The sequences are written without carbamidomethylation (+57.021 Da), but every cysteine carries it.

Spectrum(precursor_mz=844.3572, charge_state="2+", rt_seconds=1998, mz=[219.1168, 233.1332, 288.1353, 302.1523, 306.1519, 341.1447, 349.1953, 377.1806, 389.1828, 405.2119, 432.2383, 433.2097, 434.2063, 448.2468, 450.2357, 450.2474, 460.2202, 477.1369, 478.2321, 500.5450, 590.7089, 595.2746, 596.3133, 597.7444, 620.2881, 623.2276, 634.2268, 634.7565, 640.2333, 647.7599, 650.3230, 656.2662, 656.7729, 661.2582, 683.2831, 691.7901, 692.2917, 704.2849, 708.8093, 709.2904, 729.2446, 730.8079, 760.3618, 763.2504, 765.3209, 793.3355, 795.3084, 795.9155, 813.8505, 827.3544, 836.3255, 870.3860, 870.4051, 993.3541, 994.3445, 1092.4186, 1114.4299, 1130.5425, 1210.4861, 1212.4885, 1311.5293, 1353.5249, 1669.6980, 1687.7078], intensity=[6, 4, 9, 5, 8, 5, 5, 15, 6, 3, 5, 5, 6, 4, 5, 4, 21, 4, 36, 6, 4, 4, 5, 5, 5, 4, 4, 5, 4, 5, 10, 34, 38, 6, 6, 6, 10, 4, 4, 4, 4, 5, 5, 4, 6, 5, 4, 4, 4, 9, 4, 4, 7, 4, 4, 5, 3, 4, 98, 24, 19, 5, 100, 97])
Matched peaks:
448.2468 → y4
650.3230 → y6 +AM
870.4051 → y8 +GY
1210.4861 → y10 +PY[Phospho]
1311.5293 → y11 +T
656.2662 → y11²⁺
691.7901 → y12²⁺ +A
765.3209 → y13²⁺ +F
377.1806 → b4
478.2321 → b5 +T
647.7599 → y11-NH3²⁺
683.2831 → y12-NH3²⁺
288.1353 → b3-H2O
460.2202 → b5-H2O
450.2357 → a5
1687.7078 → p
763.2504 → internal PY[Phospho]GYAM
656.7729 → y11²⁺ iso1
Match: ASFATPY[Phospho]GYAMETAK, 0.95
Formula: C73H107N16O26PS
Calculated mass: 1686.7001 Da
Precursor error: -0.1 ppm
Matched intensity: 56%
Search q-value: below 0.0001
Protein's organism: Homo sapiens
Neutral mass: 1686.700 Da

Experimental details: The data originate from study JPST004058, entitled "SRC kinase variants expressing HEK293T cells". Source species: Homo sapiens. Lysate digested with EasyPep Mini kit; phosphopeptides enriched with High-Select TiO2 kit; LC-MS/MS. Experimental condition: strain: HEK293T; material: cell lysate; extract: TiO2 phosphopeptide enrichment. Proteolysis: trypsin.